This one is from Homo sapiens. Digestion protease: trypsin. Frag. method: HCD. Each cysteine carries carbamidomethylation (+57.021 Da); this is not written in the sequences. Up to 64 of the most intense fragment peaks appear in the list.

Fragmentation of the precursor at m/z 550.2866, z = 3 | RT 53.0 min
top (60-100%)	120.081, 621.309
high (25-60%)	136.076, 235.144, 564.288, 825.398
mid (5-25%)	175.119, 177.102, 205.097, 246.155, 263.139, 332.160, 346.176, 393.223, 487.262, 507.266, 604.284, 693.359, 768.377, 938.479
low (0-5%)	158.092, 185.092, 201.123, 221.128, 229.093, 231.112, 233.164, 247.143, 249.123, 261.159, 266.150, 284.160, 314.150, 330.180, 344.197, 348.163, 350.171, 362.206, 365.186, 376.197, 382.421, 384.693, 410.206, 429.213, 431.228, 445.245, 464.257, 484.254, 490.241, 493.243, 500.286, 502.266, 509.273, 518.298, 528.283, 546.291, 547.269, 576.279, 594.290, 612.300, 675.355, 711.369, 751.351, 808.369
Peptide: VYVTTFLGFGGNFAR (prob. 99%)
Modified residues: none
Formula: C79H113N19O20
Mass error: -1.8 ppm
Share of listed intensity explained: 87%
Residues whose order the peaks leave open: V1-Y2, T4-F6
Explained peaks: 175.119 y1 +R, 246.155 y2 +A, 393.223 y3 +F, 507.266 y4 +N, 564.288 y5 +G, 621.309 y6 +G, 768.377 y7 +F, 384.693 y7++, 825.398 y8 +G, 938.479 y9 +L, 263.139 b2 +VY, 362.206 b3 +V, 711.369 b6 +TTF, 158.092 y1-NH3, 376.197 y3-NH3, 490.241 y4-NH3, 604.284 y6-NH3, 751.351 y7-NH3, 808.369 y8-NH3, 344.197 b3-H2O, 445.245 b4-H2O, 546.291 b5-H2O, 693.359 b6-H2O, 235.144 a2, 177.102 int(GF-CO), 201.123 int(VT), 205.097 int(GF), 221.128 int(TF-CO), 229.093 int(GGN), 231.112 int(TF-H2O), 233.164 int(FL-CO), 249.123 int(TF), 261.159 int(FL), 332.160 int(TTF-H2O), 350.171 int(TTF), 120.081 immonium F, 136.076 immonium Y